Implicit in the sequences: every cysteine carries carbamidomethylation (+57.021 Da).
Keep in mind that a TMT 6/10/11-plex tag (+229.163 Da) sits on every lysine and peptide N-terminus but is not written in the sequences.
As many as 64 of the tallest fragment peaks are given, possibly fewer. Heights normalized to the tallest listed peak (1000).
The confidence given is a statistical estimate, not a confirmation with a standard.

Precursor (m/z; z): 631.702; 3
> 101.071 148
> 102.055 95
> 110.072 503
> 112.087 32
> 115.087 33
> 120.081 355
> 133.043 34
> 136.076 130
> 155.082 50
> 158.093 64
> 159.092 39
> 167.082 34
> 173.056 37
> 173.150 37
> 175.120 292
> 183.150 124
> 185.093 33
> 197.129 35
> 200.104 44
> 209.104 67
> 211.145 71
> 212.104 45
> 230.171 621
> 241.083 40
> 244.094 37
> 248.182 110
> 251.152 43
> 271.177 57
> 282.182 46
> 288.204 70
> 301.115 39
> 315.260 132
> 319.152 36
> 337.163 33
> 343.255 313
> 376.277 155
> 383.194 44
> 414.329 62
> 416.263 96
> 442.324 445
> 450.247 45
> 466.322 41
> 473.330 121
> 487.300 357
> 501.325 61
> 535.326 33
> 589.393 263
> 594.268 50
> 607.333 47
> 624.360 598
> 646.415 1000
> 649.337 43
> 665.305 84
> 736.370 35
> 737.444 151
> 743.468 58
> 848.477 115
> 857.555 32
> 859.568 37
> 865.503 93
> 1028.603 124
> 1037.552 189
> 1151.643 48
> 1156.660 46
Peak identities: 175.120 (y1+ +R), 288.204 (y2+ +L), 416.263 (y3+ +Q), 487.300 (y4+ +A), 624.360 (y5+ +H), 737.444 (y6+ +L), 865.503 (y7+ +Q), 1037.552 (y9+ +GD), 343.255 (b1+ +L), 442.324 (b2+ +V), 589.393 (b3+ +F), 646.415 (b4+ +G), 743.468 (b5+ +P), 1028.603 (b8+ +LGD), 1156.660 (b9+ +Q), 158.093 (y1-NH3+), 271.177 (y2-NH3+), 607.333 (y5-NH3+), 848.477 (y7-NH3+), 315.260 (a1+), 414.329 (a2+), 155.082 (internal GP), 173.056 (internal GD), 183.150 (internal PL-CO), 200.104 (internal AQ), 209.104 (internal HA), 211.145 (internal PL), 244.094 (internal DQ), 251.152 (internal LH), 301.115 (internal GDQ), 337.163 (internal HAQ), 383.194 (internal PLGD), 450.247 (internal QLHA), 101.071 (immonium Q), 110.072 (immonium H), 112.087 (immonium R-NH3), 120.081 (immonium F), 230.171 (intact tag)
Match: LVFGPLGDQLHAQLR [almost certain, 99%]
Modified residues: only the fixed ones
Matched intensity: 82%
Cleavages seen: 13 of 14
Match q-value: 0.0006
Protein: ETS-related transcription factor Elf-3 (ELF3, P78545)
Position in protein: 112-126
Species: Homo sapiens
Order taken from the database: G7-D8

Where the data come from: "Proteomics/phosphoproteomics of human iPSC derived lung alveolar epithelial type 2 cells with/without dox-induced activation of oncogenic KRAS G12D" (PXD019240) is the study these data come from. Taxon: Homo sapiens. Sample details: strain: iPSC line with NKX2-1 GFP and SFTPC tdTomato reporters; material: iPSC-derived alveolar epithelial type 2 cells; genotype: doxycycline-inducible KRAS G12D in AAVS1; extract: whole proteome; tmt mix: doxycycline vs vehicle. Proteolytic enzyme: trypsin. Analysis was carried out on Q Exactive HF-X. Multiply charged fragments may be listed at their singly charged m/z, since the data were charge-deconvoluted.